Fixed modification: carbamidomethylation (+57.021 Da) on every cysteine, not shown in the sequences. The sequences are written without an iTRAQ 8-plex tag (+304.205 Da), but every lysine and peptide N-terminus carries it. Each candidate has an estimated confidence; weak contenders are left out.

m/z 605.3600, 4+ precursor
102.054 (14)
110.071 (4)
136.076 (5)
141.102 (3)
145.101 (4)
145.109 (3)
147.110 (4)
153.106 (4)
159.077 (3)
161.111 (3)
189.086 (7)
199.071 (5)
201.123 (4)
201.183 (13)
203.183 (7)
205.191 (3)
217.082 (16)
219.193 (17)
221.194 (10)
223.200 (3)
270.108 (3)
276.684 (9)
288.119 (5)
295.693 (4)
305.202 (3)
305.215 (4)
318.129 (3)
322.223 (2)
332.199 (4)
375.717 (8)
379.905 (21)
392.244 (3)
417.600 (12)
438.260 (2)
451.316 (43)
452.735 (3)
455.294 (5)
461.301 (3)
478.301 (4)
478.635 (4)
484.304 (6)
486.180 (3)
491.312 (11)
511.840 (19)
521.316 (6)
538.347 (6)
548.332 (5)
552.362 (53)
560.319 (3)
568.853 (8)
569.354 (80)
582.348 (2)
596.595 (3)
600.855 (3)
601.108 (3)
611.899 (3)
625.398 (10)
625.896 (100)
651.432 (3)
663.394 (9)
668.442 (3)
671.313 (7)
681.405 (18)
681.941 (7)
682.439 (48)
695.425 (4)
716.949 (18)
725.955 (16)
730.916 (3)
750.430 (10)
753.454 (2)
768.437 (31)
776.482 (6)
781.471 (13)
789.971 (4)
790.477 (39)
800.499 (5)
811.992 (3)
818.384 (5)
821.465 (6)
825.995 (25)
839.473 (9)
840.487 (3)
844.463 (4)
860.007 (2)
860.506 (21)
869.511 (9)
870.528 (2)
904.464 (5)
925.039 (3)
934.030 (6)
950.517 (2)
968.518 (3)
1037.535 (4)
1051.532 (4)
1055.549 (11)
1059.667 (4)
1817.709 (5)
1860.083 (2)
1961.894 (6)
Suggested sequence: SVVKDLISEASETK
How sure: 0.99
Modified residues: only the fixed ones
Backbone bonds with an ion: 12 of 13
Precursor neutral mass: 2417.411 Da
Ions assigned: immonium E 102.054 | int. AS 159.077 | int. SE-28 189.086 | int. SE-18 199.071 | int. IS 201.123 | int. SE 217.082 | int. SEA-18 270.108 | y2^2+ 276.684 | int. SEA 288.119 | tag ion 305.215 | int. SET 318.129 | y3-18^2+ 332.199 | y4-18^2+ 375.717 | b1 392.244 | y1 451.316 | b2 491.312 | b4^2+ 511.840 | int. KD 548.332 | y2 552.362 | b5^2+ 569.354 | p-18^4+ 600.855 | p-18^4+ isotope 601.108 | b6^2+ 625.896 | y3-18 663.394 | y3 681.405 | b7^2+ 682.439 | b8-18^2+ 716.949 | b8^2+ 725.955 | y4-18 750.430 | y4 768.437 | b9-18^2+ 781.471 | b9^2+ 790.477 | y5-18 821.465 | b10^2+ 825.995 | y5 839.473 | y5 isotope 840.487 | b11-18^2+ 860.506 | b11^2+ 869.511 | b12^2+ 934.030 | y6 968.518 | y7-18 1037.535 | y7 1055.549

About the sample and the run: This sample is of Phaeodactylum tricornutum origin. The instrument in this experiment was LTQ Orbitrap Velos.